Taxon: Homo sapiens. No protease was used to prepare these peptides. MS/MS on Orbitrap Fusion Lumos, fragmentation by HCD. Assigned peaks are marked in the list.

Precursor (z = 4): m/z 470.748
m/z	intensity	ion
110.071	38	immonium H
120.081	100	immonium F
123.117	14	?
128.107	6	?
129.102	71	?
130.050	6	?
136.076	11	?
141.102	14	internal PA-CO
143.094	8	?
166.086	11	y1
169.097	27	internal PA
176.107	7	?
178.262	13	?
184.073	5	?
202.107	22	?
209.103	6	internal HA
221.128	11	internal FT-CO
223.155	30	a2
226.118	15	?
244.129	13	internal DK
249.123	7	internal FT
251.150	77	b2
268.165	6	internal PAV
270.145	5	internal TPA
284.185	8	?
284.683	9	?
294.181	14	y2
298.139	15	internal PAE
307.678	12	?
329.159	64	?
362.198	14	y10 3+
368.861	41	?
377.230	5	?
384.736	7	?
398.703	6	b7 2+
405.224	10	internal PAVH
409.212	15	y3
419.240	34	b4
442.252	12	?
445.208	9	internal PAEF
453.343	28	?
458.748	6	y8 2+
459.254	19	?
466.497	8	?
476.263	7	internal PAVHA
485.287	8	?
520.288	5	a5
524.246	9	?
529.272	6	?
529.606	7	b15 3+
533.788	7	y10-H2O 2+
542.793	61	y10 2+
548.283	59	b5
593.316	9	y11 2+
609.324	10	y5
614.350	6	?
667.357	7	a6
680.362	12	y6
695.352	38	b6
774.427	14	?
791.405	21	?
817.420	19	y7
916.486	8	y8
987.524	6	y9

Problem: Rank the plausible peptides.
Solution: HLPAEFTPAVHASLDKF
Chance of being right: 0.99